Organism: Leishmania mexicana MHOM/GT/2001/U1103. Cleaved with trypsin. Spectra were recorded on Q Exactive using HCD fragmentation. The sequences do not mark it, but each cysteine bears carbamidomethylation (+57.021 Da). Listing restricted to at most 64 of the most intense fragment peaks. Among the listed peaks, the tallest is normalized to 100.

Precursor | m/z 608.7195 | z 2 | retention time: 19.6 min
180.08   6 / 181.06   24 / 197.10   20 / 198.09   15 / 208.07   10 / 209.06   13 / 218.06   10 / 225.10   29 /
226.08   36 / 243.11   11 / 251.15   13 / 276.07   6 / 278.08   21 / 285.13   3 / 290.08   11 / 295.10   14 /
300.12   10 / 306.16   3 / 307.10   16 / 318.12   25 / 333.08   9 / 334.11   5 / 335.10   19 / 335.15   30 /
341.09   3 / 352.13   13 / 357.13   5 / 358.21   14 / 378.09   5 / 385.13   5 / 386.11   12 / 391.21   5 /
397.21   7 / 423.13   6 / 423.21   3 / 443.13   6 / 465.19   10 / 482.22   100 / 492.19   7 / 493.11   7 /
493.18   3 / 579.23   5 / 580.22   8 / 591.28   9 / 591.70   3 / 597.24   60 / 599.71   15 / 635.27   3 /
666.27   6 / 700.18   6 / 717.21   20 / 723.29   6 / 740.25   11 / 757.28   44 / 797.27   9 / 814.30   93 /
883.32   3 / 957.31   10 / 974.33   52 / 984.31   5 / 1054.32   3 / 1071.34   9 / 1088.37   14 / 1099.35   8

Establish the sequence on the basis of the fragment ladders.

Given a precursor m/z of 608.7195 and a charge of 2+, the neutral mass equals 1215.424 Da.

y series | from C-terminus | start H2O + H+ (19.018):
y2 335.15: +316.13 = a gap (could be C(+57.02) + R, in either order)
y3 482.22: +147.07 = F
y4 597.24: +115.02 = D
y5 757.28: +160.04 = C(+57.02)
y6 814.30: +57.02 = G
y7 974.33: +160.03 = C(+57.02)
y8 1088.37: +114.04 = N
Final y -> MH+: 128.06 = Q

Sequence with mass gaps: QNCGCDF<gap 316.13>.

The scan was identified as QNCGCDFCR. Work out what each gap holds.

- C(cam)R: calculated 316.132, observed 316.13
The whole peptide comes to 1215.422 Da, against 1215.424 measured.

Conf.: confident
Peaks accounted for: {"482.22": "y3", "814.30": "y6", "597.24": "y4", "974.33": "y7", "757.28": "y5", "226.08": "b2-NH3", "335.15": "y2", "225.10": "b2-H2O", "318.12": "y2-NH3", "717.21": "b6-H2O", "599.71": "parent-H2O++", "1088.37": "y8", "386.11": "b3-NH3", "740.25": "y5-NH3", "243.11": "b2", "465.19": "y3-NH3", "218.06": "CG internal", "333.08": "GCD internal", "797.27": "y6-NH3", "1071.34": "y8-NH3", "580.22": "y4-NH3", "493.11": "CGCD internal", "276.07": "CD internal", "443.13": "b4-NH3", "423.13": "CDF internal", "579.23": "y4-H2O", "378.09": "CGC internal", "385.13": "b3-H2O"}